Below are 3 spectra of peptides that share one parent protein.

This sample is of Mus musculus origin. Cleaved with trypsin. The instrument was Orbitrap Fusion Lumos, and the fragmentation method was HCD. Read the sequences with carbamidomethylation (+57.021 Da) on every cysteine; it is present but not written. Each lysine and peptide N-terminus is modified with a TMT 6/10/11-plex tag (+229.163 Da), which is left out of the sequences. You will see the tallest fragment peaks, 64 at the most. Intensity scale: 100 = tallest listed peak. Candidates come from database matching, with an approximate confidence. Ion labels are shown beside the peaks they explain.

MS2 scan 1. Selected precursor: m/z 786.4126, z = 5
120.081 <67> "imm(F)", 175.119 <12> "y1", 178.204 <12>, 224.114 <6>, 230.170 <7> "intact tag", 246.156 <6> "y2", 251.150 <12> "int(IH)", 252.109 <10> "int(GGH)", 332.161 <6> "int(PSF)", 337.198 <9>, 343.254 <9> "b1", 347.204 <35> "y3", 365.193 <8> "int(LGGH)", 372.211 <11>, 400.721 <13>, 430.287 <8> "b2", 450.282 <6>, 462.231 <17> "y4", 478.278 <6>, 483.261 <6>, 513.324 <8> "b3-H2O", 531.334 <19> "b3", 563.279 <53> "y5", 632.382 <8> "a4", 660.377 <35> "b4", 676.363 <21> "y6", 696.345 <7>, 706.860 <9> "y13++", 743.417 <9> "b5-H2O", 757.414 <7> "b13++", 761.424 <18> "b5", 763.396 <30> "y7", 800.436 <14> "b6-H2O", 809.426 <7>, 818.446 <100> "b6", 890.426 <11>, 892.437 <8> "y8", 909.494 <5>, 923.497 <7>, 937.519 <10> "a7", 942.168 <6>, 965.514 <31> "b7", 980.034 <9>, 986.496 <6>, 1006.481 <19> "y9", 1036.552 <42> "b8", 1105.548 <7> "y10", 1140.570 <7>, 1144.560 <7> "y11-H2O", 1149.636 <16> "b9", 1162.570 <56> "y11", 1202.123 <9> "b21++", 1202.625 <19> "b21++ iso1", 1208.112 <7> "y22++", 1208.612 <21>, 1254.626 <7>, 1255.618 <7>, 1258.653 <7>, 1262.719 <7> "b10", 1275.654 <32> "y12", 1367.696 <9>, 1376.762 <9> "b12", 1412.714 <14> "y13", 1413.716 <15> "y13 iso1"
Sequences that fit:
#1 LSTETGFALLGGHPSFLTTQDIHLGVNESLTDTAR	99%

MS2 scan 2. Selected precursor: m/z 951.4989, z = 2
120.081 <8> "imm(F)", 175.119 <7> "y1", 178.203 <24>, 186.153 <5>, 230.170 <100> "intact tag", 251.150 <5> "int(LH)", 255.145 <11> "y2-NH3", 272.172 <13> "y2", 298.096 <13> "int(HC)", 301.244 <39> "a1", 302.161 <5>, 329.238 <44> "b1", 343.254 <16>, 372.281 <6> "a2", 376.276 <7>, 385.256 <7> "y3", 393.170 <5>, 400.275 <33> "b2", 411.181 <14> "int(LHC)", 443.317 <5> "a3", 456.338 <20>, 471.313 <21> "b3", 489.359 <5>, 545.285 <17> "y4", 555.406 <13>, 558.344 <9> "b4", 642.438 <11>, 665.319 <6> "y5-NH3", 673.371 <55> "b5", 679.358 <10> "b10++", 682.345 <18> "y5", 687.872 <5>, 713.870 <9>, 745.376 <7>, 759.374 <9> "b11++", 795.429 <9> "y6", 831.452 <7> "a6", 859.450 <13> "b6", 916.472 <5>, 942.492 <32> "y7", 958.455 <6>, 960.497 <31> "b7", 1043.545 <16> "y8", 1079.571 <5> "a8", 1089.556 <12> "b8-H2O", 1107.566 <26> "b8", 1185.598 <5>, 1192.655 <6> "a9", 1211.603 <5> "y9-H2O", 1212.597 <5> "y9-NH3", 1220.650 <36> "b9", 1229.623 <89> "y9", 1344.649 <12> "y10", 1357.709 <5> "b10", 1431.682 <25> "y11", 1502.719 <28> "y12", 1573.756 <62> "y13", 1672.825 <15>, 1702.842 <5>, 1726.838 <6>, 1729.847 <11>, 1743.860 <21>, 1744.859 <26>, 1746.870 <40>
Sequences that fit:
#1 VAASDWTFLHCLPR	99%

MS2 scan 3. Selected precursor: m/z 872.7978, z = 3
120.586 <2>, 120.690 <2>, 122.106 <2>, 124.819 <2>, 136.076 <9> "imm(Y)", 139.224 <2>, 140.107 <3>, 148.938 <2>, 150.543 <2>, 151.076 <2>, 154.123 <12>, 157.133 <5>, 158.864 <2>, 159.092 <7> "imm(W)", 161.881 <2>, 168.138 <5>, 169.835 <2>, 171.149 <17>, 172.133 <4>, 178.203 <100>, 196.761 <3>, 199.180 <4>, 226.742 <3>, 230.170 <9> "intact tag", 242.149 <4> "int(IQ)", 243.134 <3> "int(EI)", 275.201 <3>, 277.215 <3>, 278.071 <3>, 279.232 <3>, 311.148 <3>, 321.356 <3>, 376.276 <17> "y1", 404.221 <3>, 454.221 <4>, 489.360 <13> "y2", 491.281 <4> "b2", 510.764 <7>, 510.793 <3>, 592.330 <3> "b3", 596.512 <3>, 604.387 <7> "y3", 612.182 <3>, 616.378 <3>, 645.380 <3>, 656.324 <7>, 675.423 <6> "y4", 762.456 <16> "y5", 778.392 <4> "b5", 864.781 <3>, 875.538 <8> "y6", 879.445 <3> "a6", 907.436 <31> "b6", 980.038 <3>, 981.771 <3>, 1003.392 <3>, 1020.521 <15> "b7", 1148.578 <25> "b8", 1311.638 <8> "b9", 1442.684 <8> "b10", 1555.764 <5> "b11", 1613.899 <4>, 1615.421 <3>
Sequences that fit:
#1 NFTGEEIQYMLWLSADLK	99%

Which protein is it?
Ornithine transcarbamylase, mitochondrial (Otc, P11725).

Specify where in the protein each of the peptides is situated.
NFTGEEIQYMLWLSADLK (47-64), LSTETGFALLGGHPSFLTTQDIHLGVNESLTDTAR (95-129), VAASDWTFLHCLPR (293-306).

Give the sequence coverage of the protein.
Coverage 19% (67/354 residues).